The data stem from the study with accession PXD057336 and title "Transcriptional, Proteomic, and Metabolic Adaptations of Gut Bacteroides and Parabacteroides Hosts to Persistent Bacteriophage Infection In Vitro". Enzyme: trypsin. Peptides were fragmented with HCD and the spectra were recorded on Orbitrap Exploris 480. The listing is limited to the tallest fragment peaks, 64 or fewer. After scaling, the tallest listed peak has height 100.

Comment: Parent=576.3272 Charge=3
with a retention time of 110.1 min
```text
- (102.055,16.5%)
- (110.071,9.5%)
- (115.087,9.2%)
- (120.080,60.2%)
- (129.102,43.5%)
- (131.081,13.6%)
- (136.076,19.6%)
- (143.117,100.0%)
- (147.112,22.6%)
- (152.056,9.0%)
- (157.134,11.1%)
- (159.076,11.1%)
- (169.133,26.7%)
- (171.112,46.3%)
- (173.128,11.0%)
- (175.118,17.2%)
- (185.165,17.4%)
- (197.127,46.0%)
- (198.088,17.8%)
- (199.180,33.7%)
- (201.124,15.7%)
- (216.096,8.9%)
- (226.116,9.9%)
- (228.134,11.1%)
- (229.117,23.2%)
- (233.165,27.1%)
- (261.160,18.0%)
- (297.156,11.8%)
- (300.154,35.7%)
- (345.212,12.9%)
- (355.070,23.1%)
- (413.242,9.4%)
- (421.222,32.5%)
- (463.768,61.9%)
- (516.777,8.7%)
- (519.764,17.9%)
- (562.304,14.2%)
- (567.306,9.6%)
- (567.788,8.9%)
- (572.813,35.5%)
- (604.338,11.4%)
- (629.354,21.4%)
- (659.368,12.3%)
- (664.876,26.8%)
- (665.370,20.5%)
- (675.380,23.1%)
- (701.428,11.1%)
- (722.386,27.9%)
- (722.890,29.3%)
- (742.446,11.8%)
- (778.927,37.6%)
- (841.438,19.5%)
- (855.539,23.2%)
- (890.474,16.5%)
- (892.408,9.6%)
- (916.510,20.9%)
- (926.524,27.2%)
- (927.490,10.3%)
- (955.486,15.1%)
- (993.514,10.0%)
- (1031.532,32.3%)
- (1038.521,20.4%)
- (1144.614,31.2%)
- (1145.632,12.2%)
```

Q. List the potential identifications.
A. GIIDAILDGSIDKAPTK (confidence 0.99)

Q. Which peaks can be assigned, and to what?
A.
m/z 129.102: y1-H2O
m/z 143.117: a2
m/z 147.112: y1
m/z 171.112: b2
m/z 300.154: int. IDA
m/z 345.212: y3
m/z 572.813: y11++
m/z 629.354: y12++
m/z 659.368: y6
m/z 664.876: y13++
m/z 722.386: y14++
m/z 722.890: y14++ M+1
m/z 778.927: y15++
m/z 916.510: y9
m/z 1031.532: y10
m/z 1144.614: y11

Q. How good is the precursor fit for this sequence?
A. theoretical_mz=576.3244; error=+4.9 ppm.

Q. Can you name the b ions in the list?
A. b2.

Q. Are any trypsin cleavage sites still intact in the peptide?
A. The peptide has 1, after K13.